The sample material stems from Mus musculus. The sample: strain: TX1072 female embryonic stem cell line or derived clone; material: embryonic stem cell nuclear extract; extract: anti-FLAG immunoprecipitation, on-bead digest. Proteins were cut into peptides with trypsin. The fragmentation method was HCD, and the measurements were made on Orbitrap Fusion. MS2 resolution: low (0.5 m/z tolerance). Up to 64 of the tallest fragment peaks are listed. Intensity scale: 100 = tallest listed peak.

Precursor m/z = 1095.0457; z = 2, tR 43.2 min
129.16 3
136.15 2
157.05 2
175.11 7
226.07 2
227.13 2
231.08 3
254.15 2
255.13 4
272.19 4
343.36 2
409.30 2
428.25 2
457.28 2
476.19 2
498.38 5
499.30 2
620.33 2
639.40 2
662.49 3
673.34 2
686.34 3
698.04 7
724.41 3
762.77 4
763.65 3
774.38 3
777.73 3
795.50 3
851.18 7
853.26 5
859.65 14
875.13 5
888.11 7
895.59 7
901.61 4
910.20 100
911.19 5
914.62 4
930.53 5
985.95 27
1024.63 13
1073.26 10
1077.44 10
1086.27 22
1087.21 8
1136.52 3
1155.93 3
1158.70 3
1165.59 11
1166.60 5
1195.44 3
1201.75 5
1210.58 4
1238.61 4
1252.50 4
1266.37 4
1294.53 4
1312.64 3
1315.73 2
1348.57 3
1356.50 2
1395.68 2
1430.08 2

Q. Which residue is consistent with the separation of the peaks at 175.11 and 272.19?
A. A gap of 97.08 fits proline (P), residue mass 97.05.

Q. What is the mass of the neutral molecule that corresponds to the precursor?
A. 2188.077 Da, which is the difference m/z − 1.00728 multiplied by 2.

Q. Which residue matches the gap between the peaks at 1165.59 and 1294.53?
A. gap=128.94; residue=glutamate (E); residue mass=129.04

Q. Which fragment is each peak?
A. 175.11 = y1, 272.19 = y2, 498.38 = y4, 724.41 = y6, 895.59 = y8, 1024.63 = y9, 1238.61 = y11, 698.04 = y12++, 859.65 = y15++, 910.20 = y16++, 795.50 = b8, 1165.59 = b11, 1294.53 = b12, 157.05 = y1-H2O, 254.15 = y2-H2O, 255.13 = y2-NH3, 1086.27 = p-H2O++, 1166.60 = b11 isotope

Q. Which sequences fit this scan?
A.
#1 ASPDTPPERVDENGPELLPR - 99%

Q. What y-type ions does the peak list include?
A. y1, y2, y4, y6, y8, y9, y11, y12, y15 and y16.

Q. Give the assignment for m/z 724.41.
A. You are looking at y6 at m/z 724.41, which corresponds to the last 6 residues (PELLPR), charge 1+.

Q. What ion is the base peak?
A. The signal at m/z 910.20 corresponds to y16++, namely the last 16 residues (TPPERVDENGPELLPR), charge 2+.

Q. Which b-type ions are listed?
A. b8, b11 and b12.